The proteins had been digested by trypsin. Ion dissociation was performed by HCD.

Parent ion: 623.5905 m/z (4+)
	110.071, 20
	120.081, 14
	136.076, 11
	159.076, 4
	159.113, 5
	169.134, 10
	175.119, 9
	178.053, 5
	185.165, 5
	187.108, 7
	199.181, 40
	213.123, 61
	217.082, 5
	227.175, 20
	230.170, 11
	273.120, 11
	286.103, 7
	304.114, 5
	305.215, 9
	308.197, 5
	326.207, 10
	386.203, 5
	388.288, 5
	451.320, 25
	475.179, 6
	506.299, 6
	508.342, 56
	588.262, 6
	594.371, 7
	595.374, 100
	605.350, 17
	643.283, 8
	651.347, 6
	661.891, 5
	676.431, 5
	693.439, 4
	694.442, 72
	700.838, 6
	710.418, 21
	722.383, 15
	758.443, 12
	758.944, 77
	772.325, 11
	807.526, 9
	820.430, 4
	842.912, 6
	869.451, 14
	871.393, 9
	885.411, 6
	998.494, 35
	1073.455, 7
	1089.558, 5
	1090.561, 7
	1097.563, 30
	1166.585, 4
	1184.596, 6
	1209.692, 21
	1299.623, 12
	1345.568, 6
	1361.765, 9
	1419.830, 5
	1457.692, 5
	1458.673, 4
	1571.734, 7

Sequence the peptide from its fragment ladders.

The precursor appears at m/z 623.5905 with charge 4+; its neutral mass is 2490.333 Da.

y-ion ladder, read starting at the C-terminus, from H2O plus a proton (19.018):
y1 451.320: +432.302 = K(+304.21)
y2 508.342: +57.022 = G
y3 595.374: +87.032 = S
y4 694.442: +99.068 = V
y5 807.526: +113.084 = L/I
Gap between the last y ion and the whole peptide (MH+): 1683.81 = a stretch of undetermined residues

b ions in order from the N-terminus, measured from a proton (1.007):
b2 227.175: +226.168 = maybe L/I + L/I
b? 651.347: +424.172 = a stretch of undetermined residues
b? 722.383: +71.036 = A
b? 869.451: +147.068 = F
b? 998.494: +129.043 = E
b? 1097.563: +99.069 = V
b? 1184.596: +87.033 = S
b? 1299.623: +115.027 = D
b? 1457.692: +158.069 = possibly A + S, or G + T
b? 1571.734: +114.042 = N

From b 1571.734, y 807.526 and the neutral mass: 113.09 = L/I

Putting the steps together: {226.168}{424.172}AFEVSD{158.069}NLLVSGK(+304.21). This is not a full sequence. Any L could be I.

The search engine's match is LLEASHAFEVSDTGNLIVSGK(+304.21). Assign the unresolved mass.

- LL: calculated 226.168, observed 226.168
- EASH: calculated 424.171, observed 424.172
- TG: calculated 158.069, observed 158.069
The peptide's calculated mass is 2490.329 Da.

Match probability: 99%
Labelled peaks: 451.320 is y1; 508.342 is y2; 595.374 is y3; 694.442 is y4; 807.526 is y5; 227.175 is b2; 651.347 is b6; 722.383 is b7; 869.451 is b8; 998.494 is b9; 1097.563 is b10; 1184.596 is b11; 1299.623 is b12; 700.838 is b13++; 1457.692 is b14; 1571.734 is b15; 842.912 is b16++; 676.431 is y4-H2O; 1166.585 is b11-H2O; 199.181 is a2; 159.076 is AS internal; 159.113 is VS-CO internal; 187.108 is VS internal; 217.082 is DT internal; 273.120 is TGN internal; 286.103 is SDT-H2O internal; 304.114 is SDT internal; 386.203 is TGNL internal; 110.071 is Imm-H; 120.081 is Imm-F; 305.215 is whole tag